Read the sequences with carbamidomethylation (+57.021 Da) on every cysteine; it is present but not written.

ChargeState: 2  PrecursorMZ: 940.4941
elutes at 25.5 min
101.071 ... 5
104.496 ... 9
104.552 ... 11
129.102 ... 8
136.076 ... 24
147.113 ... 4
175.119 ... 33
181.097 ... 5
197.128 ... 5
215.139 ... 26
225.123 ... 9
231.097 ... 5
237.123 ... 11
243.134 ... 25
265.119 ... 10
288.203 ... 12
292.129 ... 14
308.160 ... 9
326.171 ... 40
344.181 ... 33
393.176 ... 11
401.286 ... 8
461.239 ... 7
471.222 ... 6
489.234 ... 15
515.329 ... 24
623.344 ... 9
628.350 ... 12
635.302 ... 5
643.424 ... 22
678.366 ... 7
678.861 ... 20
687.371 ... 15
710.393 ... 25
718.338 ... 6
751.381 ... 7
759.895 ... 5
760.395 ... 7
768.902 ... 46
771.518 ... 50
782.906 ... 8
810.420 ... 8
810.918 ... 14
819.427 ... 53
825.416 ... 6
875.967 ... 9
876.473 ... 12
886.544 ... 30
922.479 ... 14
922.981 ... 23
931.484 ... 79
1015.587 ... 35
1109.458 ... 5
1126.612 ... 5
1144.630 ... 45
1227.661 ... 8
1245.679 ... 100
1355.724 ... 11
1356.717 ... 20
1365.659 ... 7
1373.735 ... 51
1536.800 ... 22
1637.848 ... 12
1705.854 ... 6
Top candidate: ELTYQTEEDKKNLLR
Assignment confidence: near certain
Mods: none; Elemental formula: C81H134N22O29; Calculated monoisotopic mass: 1878.9687 Da; Precursor error: +2.6 ppm; Share of listed intensity explained: 87%; Protein match: Myosin-6 (MYH6, P13533); Residues: 1851-1865; Protein's organism: Homo sapiens; Neutral mass: 1878.974 Da; Order not fixed by the main ion series: none
Explained peaks:
imm Q	101.07
imm Y	136.08
y1	175.12
a2	215.14
b2-H2O	225.12
int TE	231.10
int TY-CO	237.12
b2	243.13
int TY	265.12
y2	288.20
int YQ	292.13
b3-H2O	326.17
b3	344.18
int TYQ	393.18
y3	401.29
b4-H2O	489.23
y4	515.33
y10 2+	623.34
b5	635.30
y5	643.42
y11-H2O 2+	678.37
y11-NH3 2+	678.86
y11 2+	687.37
b6-H2O	718.34
y12-H2O 2+	759.90
y12-NH3 2+	760.40
y12 2+	768.90
y6	771.52
y13-H2O 2+	810.42
y13-NH3 2+	810.92
y13 2+	819.43
y14 2+	875.97
y14 2+ isotope	876.47
y7	886.54
p-H2O 2+	931.48
y8	1015.59
b9	1109.46
y9-H2O	1126.61
y9	1144.63
y10-H2O	1227.66
y10	1245.68
y11-H2O	1355.72
y11-NH3	1356.72
b11	1365.66
y11	1373.74
y12	1536.80
y13	1637.85
b14	1705.85

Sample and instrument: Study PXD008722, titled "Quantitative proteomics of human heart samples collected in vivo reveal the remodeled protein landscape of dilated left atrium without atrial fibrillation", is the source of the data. Sample organism: Homo sapiens. Sample details: material: right atrium biopsy; clinical group: mitral valve regurgitation; fraction: 10. The protease used was trypsin. Note that the data were acquired on Q Exactive with HCD fragmentation.